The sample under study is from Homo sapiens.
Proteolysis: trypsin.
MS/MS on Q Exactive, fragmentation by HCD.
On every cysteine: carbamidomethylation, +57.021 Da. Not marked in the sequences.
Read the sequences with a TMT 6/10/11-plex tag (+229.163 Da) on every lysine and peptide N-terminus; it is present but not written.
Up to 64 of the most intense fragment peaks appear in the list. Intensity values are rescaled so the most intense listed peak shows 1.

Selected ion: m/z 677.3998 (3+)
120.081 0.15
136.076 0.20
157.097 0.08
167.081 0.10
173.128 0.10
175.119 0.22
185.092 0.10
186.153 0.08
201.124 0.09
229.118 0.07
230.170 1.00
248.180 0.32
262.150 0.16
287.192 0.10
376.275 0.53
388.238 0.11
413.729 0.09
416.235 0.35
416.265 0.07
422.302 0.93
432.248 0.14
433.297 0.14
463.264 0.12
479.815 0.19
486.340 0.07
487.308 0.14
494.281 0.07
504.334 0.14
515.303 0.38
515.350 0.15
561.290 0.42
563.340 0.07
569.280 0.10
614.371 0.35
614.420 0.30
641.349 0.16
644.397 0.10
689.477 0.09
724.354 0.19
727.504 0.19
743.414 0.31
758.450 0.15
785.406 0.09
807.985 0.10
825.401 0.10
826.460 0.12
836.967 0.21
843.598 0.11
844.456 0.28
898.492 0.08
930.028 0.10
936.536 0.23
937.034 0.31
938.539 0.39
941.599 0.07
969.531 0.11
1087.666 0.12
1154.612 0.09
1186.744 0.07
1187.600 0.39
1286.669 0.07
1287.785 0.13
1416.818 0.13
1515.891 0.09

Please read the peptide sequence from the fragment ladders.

Precursor m/z 677.3998 at 3+ works out to 2029.178 Da neutral mass.

y ions, from the C-terminus, starting at water plus a proton (19.018):
y1 376.275: +357.257 = K(+229.16)
y 843.598: +467.323 = an unassigned stretch
y 1087.666: +244.068 = a gap that fits D + E (order open)
y 1186.744: +99.078 = V
y 1287.785: +101.041 = T
y 1416.818: +129.033 = E
y 1515.891: +99.073 = V
From the end of the y ladder to the whole peptide (MH+): 514.29 = a gap that fits E + R, or V + W, after taking off the terminal +229.16 (order open)

Take a proton (1.007) as the start and read the b series from the N-terminus:
b1 287.192: +286.185 = G with the terminal +229.16
b2 416.235: +129.043 = E
b3 515.303: +99.068 = V
b4 614.371: +99.068 = V
b5 743.414: +129.043 = E
b6 844.456: +101.042 = T
b 1187.600: +343.144 = an unassigned stretch
b 1286.669: +99.069 = V

b 1286.669 plus y 376.275 differs from the neutral mass plus two protons by 368.25 = an unassigned stretch

These singly charged ions give only part of the sequence: GEVVETV[gap 244.068]V[gap 368.25]K.

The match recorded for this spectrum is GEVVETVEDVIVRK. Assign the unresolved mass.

244.068 = ED (calculated 244.070)
368.25 = IVR (calculated 368.254)
Whole peptide: calculated 2029.183 Da, measured 2029.178.

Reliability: high
Matched peaks:
m/z 376.275: y1
m/z 843.598: y5
m/z 422.302: y5^2
m/z 479.815: y6^2
m/z 1087.666: y7
m/z 1186.744: y8
m/z 1287.785: y9
m/z 644.397: y9^2
m/z 1416.818: y10
m/z 1515.891: y11
m/z 758.450: y11^2
m/z 807.985: y12^2
m/z 287.192: b1
m/z 416.235: b2
m/z 515.303: b3
m/z 614.371: b4
m/z 743.414: b5
m/z 844.456: b6
m/z 1187.600: b9
m/z 1286.669: b10
m/z 515.350: y2-NH3
m/z 614.420: y3-NH3
m/z 727.504: y4-NH3
m/z 941.599: y6-NH3
m/z 388.238: a2
m/z 487.308: a3
m/z 173.128: int TV-CO
m/z 201.124: int TV
m/z 229.118: int EV
m/z 230.170: whole tag